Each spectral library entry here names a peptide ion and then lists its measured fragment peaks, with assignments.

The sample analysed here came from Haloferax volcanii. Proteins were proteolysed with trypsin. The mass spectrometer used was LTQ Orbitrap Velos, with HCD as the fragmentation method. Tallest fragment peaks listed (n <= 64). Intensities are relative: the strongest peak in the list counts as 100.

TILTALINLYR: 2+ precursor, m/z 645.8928
<peaks>
101.071;5
136.076;2 (imm Y)
142.123;5
143.118;2
145.097;1 (int. TA-CO)
157.134;1 (int. AL-CO)
158.092;2 (y1-NH3)
169.133;1
173.092;3 (int. TA)
175.119;11 (y1)
185.129;1 (int. AL)
187.144;100 (a2)
197.129;6 (b2-H2O)
199.180;2 (int. IL-CO)
200.140;2 (int. IN-CO)
215.139;33 (b2)
227.175;2 (int. IL)
228.134;5 (int. IN)
268.166;10 (int. LTA-H2O)
286.177;8 (int. LTA)
310.213;2 (b3-H2O)
321.156;6 (y2-NH3)
328.223;3 (b3)
338.183;3 (y2)
341.218;6 (int. LIN)
351.202;1
369.213;2
371.265;2
381.252;1
391.199;1 (int. NLY)
399.261;5 (int. ILTA)
411.263;2 (b4-H2O)
412.256;2 (int. ALIN)
434.241;2 (y3-NH3)
451.266;3 (y3)
454.303;1 (int. LINL)
464.286;1
482.299;2 (b5-H2O)
513.304;2
525.340;1
548.283;4 (y4-NH3)
565.310;10 (y4)
626.391;2
678.394;16 (y5)
791.478;16 (y6)
862.515;22 (y7)
919.534;3
945.540;1
946.559;1
963.563;33 (y8)
973.550;2
1032.630;1
1058.637;3 (y9-H2O)
1076.646;32 (y9)
</peaks>
Probability correct: 99%

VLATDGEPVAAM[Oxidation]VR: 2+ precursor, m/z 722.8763
<peaks>
110.071;3
145.098;3 (int. AT-CO)
155.081;3 (int. AT-H2O)
157.134;3 (int. LA-CO)
169.134;5 (int. PV-CO)
173.056;2 (int. DG)
173.092;5 (int. AT)
175.119;10 (y1)
185.128;5 (int. LA)
185.165;60 (a2)
187.072;5 (int. GE)
197.128;3 (int. PV)
199.071;2 (int. TD-H2O)
213.160;52 (b2)
217.082;5 (int. TD)
256.093;2 (int. TDG-H2O)
257.162;2 (y2-NH3)
268.165;5 (int. PVA)
269.186;2
270.108;5 (int. ATD-H2O)
274.103;7 (int. TDG)
274.187;3 (y2)
284.089;3 (int. DGE-H2O)
284.197;11 (b3)
286.177;2 (int. LAT)
288.120;2 (int. ATD)
302.098;7 (int. DGE)
327.130;2
339.204;4 (int. PVAA)
345.143;4 (int. ATDG)
357.142;2
375.151;3
380.214;7 (y7^2)
385.138;3
403.147;4 (int. TDGE)
422.243;3
428.261;4 (y4-CH4SO)
456.172;5
474.182;4
492.262;4 (y4)
499.300;7 (y5-CH4SO)
563.297;12 (y5)
569.256;4
598.368;4 (y6-CH4SO)
662.362;7 (y6)
667.386;3
668.395;7
678.396;4
695.420;100 (y7-CH4SO)
742.397;2 (y7-NH3)
759.419;58 (y7)
824.463;8 (y8-CH4SO)
881.484;36 (y9-CH4SO)
888.470;4 (y8)
945.484;14 (y9)
996.511;29 (y10-CH4SO)
1053.552;2
1060.515;9 (y10)
1097.556;33 (y11-CH4SO)
1150.583;5
1161.553;6 (y11)
1168.595;37 (y12-CH4SO)
1232.589;6 (y12)
1281.684;2 (y13-CH4SO)
</peaks>
Probability correct: 99%

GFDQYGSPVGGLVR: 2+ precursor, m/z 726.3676
<peaks>
101.071;6 (imm Q)
120.081;31 (imm F)
129.066;2
133.061;15
136.076;9 (imm Y)
158.093;2 (y1-NH3)
169.133;7 (int. PV-CO)
175.119;21 (y1)
177.102;61 (a2)
197.129;3 (int. PV)
205.097;29 (b2)
221.092;3 (int. YG)
224.102;2
226.082;3
227.066;3
228.134;3 (int. GGL)
244.093;24 (int. DQ)
246.125;3
247.108;6
248.141;2
257.161;5 (y2-NH3)
263.103;6 (int. FD)
264.134;2
274.188;3 (y2)
275.103;4
295.145;6
299.207;2
302.114;3 (b3-H2O)
311.172;3 (int. PVGG)
320.124;20 (b3)
323.141;2
327.202;3 (int. VGGL)
337.151;9
349.221;2 (y7^2)
362.135;5
377.143;2
386.135;2
391.161;4 (int. FDQ)
396.260;4
401.145;2
419.159;2
424.256;7 (int. PVGGL)
438.166;4
444.291;4 (y4)
448.188;2 (b4)
484.290;4 (y5-NH3)
501.315;22 (y5)
523.325;3 (int. PVGGLV)
548.215;2
557.799;3 (y11-H2O^2)
566.226;3
600.383;6 (y6)
679.421;3
680.409;8 (y7-NH3)
697.436;76 (y7)
784.469;22 (y8)
823.482;6 (y9-H2O)
824.471;4 (y9-NH3)
841.491;100 (y9)
986.551;4 (y10-H2O)
1004.553;58 (y10)
1115.586;9 (y11-NH3)
1132.613;7 (y11)
1247.636;7 (y12)
</peaks>
Probability correct: 99%

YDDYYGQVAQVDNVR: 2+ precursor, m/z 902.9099
<peaks>
101.070;3 (imm Q)
110.071;10
119.049;3
120.081;25
129.103;3
136.076;100 (imm Y)
175.119;14 (y1)
186.087;5 (int. GQ)
199.181;22
200.103;5 (int. AQ)
227.104;3
227.176;14
228.099;4
233.092;5
233.165;4
237.135;4
249.124;5
251.103;22 (a2)
274.188;4 (y2)
277.118;8
279.098;22 (b2)
285.155;4 (int. GQV)
299.139;10 (int. YY-CO)
299.173;6 (int. QVA)
322.140;4
327.136;5 (int. YY)
327.169;3
329.143;3 (int. VDN)
339.132;4
349.151;7 (int. YGQ)
364.163;7
371.202;6 (y3-NH3)
376.115;3 (b3-H2O)
388.231;30 (y3)
394.125;71 (b3)
397.143;4
435.238;3
442.161;2 (int. DYY)
463.230;6
503.256;13 (y4)
511.179;4
512.166;9
529.193;14 (a4)
557.188;5 (b4)
602.325;12 (y5)
713.364;3 (y6-NH3)
730.387;14 (y6)
801.422;46 (y7)
900.491;27 (y8)
929.954;3
930.450;8
1011.520;5 (y9-NH3)
1027.499;3
1028.550;9 (y9)
1060.947;3
1068.543;8 (y10-NH3)
1085.570;64 (y10)
1155.533;3
1248.634;28 (y11)
1284.588;4
1397.665;8
1411.693;5 (y12)
1496.738;5
1526.707;3
</peaks>
Probability correct: 99%